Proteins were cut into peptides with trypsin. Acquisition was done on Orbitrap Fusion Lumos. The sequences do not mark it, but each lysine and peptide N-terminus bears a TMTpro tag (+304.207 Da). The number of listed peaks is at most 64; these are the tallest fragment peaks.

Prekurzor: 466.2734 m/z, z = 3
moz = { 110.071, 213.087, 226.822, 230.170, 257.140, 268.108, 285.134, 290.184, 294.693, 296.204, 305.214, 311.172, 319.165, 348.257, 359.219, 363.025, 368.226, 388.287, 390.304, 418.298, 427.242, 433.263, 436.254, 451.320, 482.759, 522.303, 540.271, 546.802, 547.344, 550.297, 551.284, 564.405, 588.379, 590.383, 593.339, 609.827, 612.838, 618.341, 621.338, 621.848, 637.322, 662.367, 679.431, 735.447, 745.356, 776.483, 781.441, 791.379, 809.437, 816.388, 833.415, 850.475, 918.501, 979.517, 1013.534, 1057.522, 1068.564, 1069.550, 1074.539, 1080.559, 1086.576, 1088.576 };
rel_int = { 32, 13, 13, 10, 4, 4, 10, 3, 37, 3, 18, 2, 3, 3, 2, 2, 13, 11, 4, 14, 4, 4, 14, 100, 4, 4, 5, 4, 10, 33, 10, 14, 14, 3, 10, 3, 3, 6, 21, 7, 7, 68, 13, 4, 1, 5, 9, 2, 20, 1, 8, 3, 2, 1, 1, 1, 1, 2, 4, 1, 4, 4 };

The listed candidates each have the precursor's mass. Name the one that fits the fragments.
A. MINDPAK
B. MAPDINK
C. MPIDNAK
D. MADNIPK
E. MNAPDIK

E
Totals of matched b and y ions: 2 for A, 2 for B, 2 for C, 2 for D and 8 for E.

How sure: 0.99
Fragment annotation:
- 451.320: y1
- 550.297: b2
- 621.338: b3
- 305.214: cleaved tag
- 436.254: b1
- 564.405: y2
- 679.431: y3
- 593.339: a3
- 833.415: b5
- 776.483: y4
- 522.303: a2
- 816.388: b5-NH3